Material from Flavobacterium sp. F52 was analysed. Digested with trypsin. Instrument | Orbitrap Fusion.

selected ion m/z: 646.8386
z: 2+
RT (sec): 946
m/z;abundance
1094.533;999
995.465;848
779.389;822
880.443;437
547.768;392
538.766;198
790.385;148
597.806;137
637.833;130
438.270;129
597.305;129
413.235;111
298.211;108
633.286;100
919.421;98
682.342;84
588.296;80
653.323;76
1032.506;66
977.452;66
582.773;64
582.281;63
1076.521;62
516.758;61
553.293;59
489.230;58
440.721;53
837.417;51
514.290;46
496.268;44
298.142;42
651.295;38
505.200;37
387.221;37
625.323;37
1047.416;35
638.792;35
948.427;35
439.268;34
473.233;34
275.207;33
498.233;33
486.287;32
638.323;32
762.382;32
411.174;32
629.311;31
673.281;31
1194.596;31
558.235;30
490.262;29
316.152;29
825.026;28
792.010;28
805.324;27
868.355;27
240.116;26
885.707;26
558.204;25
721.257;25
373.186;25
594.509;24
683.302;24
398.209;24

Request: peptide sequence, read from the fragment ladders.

Precursor m/z 646.8386, charge 2+, neutral mass 1291.663 Da.

In the y series, reading runs from the C-terminus and begins at water plus a proton (19.018):
y2 275.207: +256.189 = perhaps K + K
y3 438.270: +163.063 = Y
y4 553.293: +115.023 = D
y5 682.342: +129.049 = E
y6 779.389: +97.047 = P
y7 880.443: +101.054 = T
y8 995.465: +115.022 = D
y9 1094.533: +99.068 = V
The gap from the last y ion to the whole peptide (MH+) is 198.14, which corresponds to perhaps V + V

Beginning at a proton (1.007), read the b ions from the N-terminus:
b ion 298.211: +297.204 = a stretch of undetermined residues
b ion 413.235: +115.024 = D
b ion 514.290: +101.055 = T

These singly charged ions give only part of the sequence: <gap 198.14>VDTPEDY<gap 256.189>.

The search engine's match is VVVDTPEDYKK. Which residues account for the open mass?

VV accounts for the 198.14 gap (calc. 198.137).
KK accounts for the 256.189 gap (calc. 256.190).
The peptide's calculated mass is 1291.666 Da.

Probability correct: 99%
Interpreted peaks: 275.207 y(2), 298.211 b(3), 413.235 b(4), 438.270 y(3), 440.721 y(7)++, 486.287 a(5), 489.230 y(8)-H2O++, 496.268 b(5)-H2O, 498.233 y(8)++, 514.290 b(5), 538.766 y(9)-H2O++, 547.768 y(9)++, 553.293 y(4), 588.296 y(10)-H2O++, 597.305 y(10)++, 597.806 y(10)++ 13C, 633.286 internal PEDYK, 637.833 precursor-H2O++, 638.323 precursor-NH3++, 682.342 y(5), 779.389 y(6), 880.443 y(7), 977.452 y(8)-H2O, 995.465 y(8), 1076.521 y(9)-H2O, 1094.533 y(9)